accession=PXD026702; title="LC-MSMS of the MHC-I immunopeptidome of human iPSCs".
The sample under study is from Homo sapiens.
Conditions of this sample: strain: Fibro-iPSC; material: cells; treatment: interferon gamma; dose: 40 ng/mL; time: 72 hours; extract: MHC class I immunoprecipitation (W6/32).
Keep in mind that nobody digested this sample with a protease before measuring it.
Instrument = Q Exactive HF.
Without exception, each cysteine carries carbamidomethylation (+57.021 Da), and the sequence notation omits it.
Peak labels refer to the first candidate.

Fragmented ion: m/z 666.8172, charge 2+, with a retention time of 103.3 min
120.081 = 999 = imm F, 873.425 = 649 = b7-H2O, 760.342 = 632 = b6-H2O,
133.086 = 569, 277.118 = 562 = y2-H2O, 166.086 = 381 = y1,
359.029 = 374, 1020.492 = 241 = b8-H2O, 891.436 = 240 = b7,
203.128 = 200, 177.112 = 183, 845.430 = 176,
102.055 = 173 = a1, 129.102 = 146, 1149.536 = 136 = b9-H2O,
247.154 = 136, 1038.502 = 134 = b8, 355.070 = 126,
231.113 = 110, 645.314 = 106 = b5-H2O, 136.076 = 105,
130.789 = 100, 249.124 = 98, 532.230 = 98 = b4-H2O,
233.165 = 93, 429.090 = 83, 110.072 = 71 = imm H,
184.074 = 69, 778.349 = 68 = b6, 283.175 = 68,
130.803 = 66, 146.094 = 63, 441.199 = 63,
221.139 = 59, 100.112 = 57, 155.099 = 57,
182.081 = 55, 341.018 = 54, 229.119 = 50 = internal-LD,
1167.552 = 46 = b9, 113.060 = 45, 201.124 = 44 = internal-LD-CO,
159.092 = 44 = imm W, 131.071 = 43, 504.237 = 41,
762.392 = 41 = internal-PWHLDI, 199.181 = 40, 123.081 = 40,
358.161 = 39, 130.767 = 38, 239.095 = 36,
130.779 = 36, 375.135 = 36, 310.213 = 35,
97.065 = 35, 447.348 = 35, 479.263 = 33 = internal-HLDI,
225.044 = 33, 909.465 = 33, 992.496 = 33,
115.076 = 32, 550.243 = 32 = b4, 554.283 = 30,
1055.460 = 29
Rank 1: EPWHLDIFEF, probability 0.99
PTMs: none | Formula: C66H85N13O17 | Monoisotopic mass: 1331.6186 Da | Mass error: +0.9 ppm | Backbone bonds with an ion: 5 of 9 | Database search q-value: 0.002 | Protein match: Ribonucleoside-diphosphate reductase large subunit (RRM1, P23921) | Position in protein: 302-311 | Taxon: Homo sapiens | Measured neutral mass: 1331.620 Da